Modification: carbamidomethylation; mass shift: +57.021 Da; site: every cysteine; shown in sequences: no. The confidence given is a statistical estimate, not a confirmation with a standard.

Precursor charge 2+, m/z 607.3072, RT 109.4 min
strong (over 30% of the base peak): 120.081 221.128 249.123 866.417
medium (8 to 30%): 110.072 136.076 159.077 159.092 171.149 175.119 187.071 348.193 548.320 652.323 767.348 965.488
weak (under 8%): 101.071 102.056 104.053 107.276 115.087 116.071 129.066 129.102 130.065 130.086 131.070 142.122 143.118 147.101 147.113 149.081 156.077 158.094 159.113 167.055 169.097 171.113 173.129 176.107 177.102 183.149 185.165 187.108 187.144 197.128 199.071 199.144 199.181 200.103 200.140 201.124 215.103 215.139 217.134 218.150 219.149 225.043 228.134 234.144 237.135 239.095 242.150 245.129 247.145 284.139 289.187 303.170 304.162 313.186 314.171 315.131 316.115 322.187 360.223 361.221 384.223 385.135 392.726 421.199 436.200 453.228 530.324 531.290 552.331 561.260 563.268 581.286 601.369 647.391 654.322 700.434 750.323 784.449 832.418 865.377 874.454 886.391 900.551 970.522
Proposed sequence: TFVVDAQMFR
Assignment confidence: 0.99
Chemical formula: C55H84N14O15S
Theoretical neutral mass: 1212.5961 Da
Bonds covered: 8 of 9
Taxon: Chlamydomonas reinhardtii
Order not fixed by the main ion series: T1-F2
Interpreted peaks:
mz,ion
101.071,imm. Q
104.053,imm. M
120.081,imm. F
158.094,y1-17
159.077,DA-28 internal
171.149,VV-28 internal
175.119,y1
187.071,DA internal
187.108,VD-28 internal
199.144,VV internal
200.103,AQ internal
215.103,VD internal
219.149,FV-28 internal
221.128,a2
247.145,FV internal
249.123,b2
314.171,VVD internal
315.131,DAQ internal
322.187,y2
348.193,b3
436.200,y3-17
453.228,y3
581.286,y4
652.323,y5
750.323,y6-17
767.348,y6
866.417,y7
965.488,y8

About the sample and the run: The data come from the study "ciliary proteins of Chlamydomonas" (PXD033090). The sample was taken from Chlamydomonas reinhardtii. The sample: strain: 21gr (CC-1690, mt+); genotype: wild type; material: cilia. The enzyme used for digestion was trypsin. The peptide ions were fragmented by HCD; the mass spectrometer was Q Exactive HF.